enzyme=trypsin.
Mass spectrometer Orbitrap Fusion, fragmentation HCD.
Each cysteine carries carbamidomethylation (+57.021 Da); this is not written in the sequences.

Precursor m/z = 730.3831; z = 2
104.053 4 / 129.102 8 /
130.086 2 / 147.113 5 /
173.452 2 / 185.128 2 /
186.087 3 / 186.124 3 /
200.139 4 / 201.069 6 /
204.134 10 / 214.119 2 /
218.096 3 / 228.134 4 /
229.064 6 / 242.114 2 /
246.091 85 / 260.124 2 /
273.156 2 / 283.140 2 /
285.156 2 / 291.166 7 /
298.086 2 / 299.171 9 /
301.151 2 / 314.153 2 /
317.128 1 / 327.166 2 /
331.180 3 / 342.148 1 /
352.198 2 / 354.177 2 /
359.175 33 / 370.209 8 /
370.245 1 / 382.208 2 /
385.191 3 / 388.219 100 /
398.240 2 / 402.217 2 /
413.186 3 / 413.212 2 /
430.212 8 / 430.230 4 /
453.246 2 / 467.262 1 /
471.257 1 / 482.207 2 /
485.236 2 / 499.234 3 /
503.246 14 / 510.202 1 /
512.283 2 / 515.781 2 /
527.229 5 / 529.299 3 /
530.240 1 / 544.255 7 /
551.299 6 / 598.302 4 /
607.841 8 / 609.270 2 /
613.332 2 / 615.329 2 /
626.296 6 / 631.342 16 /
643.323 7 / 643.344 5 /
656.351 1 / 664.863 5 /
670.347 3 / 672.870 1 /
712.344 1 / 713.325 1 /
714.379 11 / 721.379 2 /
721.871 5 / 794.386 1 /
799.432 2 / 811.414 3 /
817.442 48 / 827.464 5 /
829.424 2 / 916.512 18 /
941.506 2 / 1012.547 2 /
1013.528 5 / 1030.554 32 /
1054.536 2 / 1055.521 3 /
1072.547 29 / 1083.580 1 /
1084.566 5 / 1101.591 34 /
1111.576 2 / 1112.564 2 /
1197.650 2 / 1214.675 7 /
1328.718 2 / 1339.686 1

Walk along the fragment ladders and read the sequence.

At charge 2+, a precursor m/z of 730.3831 gives a neutral mass of 1458.752 Da.

Here is the y series, read from the C-terminus and starting from water plus a proton (19.018):
y1 147.113: +128.095 = K
y2 204.134: +57.021 = G
y3 291.166: +87.032 = S
y4 388.219: +97.053 = P
y5 503.246: +115.027 = D
y6 631.342: +128.096 = K
y8 817.442: +186.100 = a gap that could be S + V
y9 916.512: +99.070 = V
y10 1030.554: +114.042 = N
y11 1101.591: +71.037 = A
y12 1214.675: +113.084 = L/I
y13 1328.718: +114.043 = N
What remains between the final y ion and the whole peptide (MH+)? 131.04 = M

From a start of one proton (1.007), the b ions read from the N-terminal end:
b2 246.091: +245.084 = a gap that could be M + N
b3 359.175: +113.084 = L/I
b4 430.212: +71.037 = A
b5 544.255: +114.043 = N
b6 643.323: +99.068 = V
b8 829.424: +186.101 = a gap that could be S + V
b10 1072.547: +243.123 = a gap that could be D + K, or R + S

The steps fix MNLANV{186.101}KDPSGK, where a mass stands for residues that they leave open. Mass does not tell L from I, so L stands for either.

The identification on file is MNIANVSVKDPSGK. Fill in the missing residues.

Gap 186.101 -> SV (186.100)
Whole peptide: calculated 1458.750 Da, measured 1458.752.

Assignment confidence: 0.99
Ion assignments: 104.053 imm(M), 129.102 y1-H2O+, 130.086 y1-NH3+, 147.113 y1+, 185.128 int IA, 186.087 int AN, 186.124 y2-H2O+, 200.139 int NI-CO, 204.134 y2+, 214.119 int NV, 218.096 a2+, 228.134 int NI, 229.064 b2-NH3+, 242.114 int PSG, 246.091 b2+, 273.156 y3-H2O+, 283.140 int NVS-H2O, 285.156 int ANV, 291.166 y3+, 299.171 int NIA, 301.151 int NVS, 331.180 a3+, 342.148 b3-NH3+, 359.175 b3+, 370.209 y4-H2O+, 388.219 y4+, 398.240 int IANV, 402.217 a4+, 413.186 b4-NH3+, 413.212 int NIAN, 430.212 b4+, 430.230 int SVKD, 485.236 y5-H2O+, 503.246 y5+, 515.781 y10++, 527.229 b5-NH3+, 544.255 b5+, 551.299 y11++, 607.841 y12++, 613.332 y6-H2O+, 615.329 a6+, 626.296 b6-NH3+, 631.342 y6+, 643.323 b6+, 656.351 y13-NH3++, 664.863 y13++, 712.344 b7-H2O+, 713.325 b7-NH3+, 721.379 parent-H2O++, 721.871 parent-NH3++, 799.432 y8-H2O+, 811.414 b8-H2O+, 817.442 y8+, 829.424 b8+, 916.512 y9+, 1012.547 y10-H2O+, 1013.528 y10-NH3+, 1030.554 y10+, 1054.536 b10-H2O+, 1055.521 b10-NH3+, 1072.547 b10+, 1083.580 y11-H2O+, 1084.566 y11-NH3+, 1101.591 y11+, 1197.650 y12-NH3+, 1214.675 y12+, 1328.718 y13+